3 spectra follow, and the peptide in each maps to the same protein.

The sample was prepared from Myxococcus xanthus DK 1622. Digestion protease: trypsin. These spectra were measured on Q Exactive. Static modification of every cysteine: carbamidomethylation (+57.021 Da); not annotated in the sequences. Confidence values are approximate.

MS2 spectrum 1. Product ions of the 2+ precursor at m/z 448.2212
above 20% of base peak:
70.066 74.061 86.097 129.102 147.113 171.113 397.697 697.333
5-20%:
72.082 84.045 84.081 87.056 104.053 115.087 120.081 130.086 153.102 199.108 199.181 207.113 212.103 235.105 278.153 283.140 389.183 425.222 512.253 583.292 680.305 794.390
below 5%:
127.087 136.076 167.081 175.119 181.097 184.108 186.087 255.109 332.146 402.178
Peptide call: TPNASFMK
Posterior probability: 99%
Peak labels: {"Imm-P": 70.066, "a1": 74.061, "Imm-K-NH3": 84.081, "Imm-N": 87.056, "Imm-M": 104.053, "Imm-F": 120.081, "y1-H2O": 129.102, "y1-NH3": 130.086, "y1": 147.113, "a2": 171.113, "b2-H2O": 181.097, "int PN-CO": 184.108, "int NA": 186.087, "b2": 199.108, "int PN": 212.103, "y2": 278.153, "int PNA": 283.140, "y7-NH3^2": 389.183, "y7^2": 397.697, "y3": 425.222, "y4": 512.253, "y5": 583.292, "y6-NH3": 680.305, "y6": 697.333, "y7": 794.390}

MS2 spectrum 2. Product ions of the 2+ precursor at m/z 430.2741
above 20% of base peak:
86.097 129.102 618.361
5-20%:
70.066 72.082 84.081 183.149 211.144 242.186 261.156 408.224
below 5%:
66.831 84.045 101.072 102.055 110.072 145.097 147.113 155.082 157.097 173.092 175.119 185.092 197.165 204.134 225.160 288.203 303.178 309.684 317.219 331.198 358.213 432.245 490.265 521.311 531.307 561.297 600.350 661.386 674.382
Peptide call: LKPIFGGK
Posterior probability: 99%
Peak labels: {"Imm-P": 70.066, "Imm-K-NH3": 84.081, "Imm-L/I": 86.097, "y1-H2O": 129.102, "y1": 147.113, "y2": 204.134, "b2-NH3": 225.160, "b2": 242.186, "y3": 261.156, "y6^2": 309.684, "int PIF": 358.213, "y4": 408.224, "y5": 521.311, "y6": 618.361}

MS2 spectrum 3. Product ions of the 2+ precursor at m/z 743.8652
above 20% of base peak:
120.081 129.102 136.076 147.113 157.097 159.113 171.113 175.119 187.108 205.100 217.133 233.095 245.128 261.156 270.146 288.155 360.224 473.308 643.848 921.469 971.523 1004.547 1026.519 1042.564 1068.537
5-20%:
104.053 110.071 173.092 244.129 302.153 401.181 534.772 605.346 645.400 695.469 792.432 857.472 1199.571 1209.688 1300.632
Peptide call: SVTMFEM(+15.99)TALVNK
Posterior probability: 99%
Peak labels: {"Imm-M": 104.053, "Imm-F": 120.081, "y1-H2O": 129.102, "y1": 147.113, "a2": 159.113, "int TA": 173.092, "b2": 187.108, "int TM-CO": 205.100, "int TM": 233.095, "y2-NH3": 244.129, "y2": 261.156, "b3-H2O": 270.146, "b3": 288.155, "y3": 360.224, "b4-H2O": 401.181, "y4": 473.308, "y9^2": 534.772, "y6": 645.400, "y7": 792.432, "y8-CH4SO": 857.472, "y8": 921.469, "y9-CH4SO": 1004.547, "y9": 1068.537, "y10": 1199.571, "y11": 1300.632}

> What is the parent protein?
DNA topoisomerase domain protein (MXAN_1532, Q1DC39).

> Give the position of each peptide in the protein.
TPNASFMK (24-31), LKPIFGGK (81-88), SVTMFEMTALVNK (90-102).

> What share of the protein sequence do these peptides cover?
They cover 29 of 105 residues (28%).